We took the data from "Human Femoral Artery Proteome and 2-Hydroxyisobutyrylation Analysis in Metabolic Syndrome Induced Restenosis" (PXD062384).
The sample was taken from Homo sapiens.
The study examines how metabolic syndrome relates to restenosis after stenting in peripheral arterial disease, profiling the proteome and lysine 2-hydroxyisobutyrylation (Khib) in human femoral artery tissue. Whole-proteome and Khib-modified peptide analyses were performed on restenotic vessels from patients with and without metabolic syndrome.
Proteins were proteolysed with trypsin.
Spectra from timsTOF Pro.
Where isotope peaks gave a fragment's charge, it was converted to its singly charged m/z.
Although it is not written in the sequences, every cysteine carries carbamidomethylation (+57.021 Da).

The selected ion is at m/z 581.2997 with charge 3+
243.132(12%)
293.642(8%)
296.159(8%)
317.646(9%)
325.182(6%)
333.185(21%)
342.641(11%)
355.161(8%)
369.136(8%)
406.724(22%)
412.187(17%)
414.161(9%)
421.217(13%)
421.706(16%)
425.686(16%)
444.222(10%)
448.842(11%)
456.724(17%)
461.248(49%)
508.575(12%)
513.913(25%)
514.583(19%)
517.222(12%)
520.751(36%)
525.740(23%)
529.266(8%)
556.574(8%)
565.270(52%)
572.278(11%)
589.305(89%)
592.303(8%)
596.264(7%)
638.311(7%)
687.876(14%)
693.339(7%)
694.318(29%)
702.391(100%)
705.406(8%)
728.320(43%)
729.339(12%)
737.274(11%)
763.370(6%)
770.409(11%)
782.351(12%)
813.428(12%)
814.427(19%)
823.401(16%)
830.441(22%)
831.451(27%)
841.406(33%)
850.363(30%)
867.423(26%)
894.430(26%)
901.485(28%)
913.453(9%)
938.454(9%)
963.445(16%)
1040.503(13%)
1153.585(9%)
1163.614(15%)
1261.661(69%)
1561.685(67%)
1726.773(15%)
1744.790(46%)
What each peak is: 333.19 is y3+; 461.25 is y4+; 589.31 is y5+; 702.39 is y6+; 830.44 is y7+; 901.49 is y8+; 517.22 is b5+; 728.32 is b7+; 841.41 is b8+; 456.72 is b9++; 1040.50 is b10+; 520.75 is b10++; 1153.59 is b11+; 444.22 is y4-NH3+; 572.28 is y5-NH3+; 813.43 is y7-NH3+; 406.72 is y7-H2O++; 412.19 is b4-H2O+; 596.26 is b6-H2O+; 823.40 is b8-H2O+; 894.43 is b9-H2O+; 414.16 is internal DSPN
Candidate peptides: {"ADKDSPNLAQLQQASR": "99%"}
Mods: none
Elemental formula: C71H120N24O27
Calculated mass: 1740.8755 Da
Precursor mass error: +1.0 ppm
Share of listed intensity explained: 45%
Bond coverage: 8 of 15
From protein: Huntingtin-interacting protein 1 (HIP1, O00291)
Taxon: Homo sapiens
Measured neutral mass: 1740.877 Da
Order taken from the database: A1-S5, P6-N7, A14-R16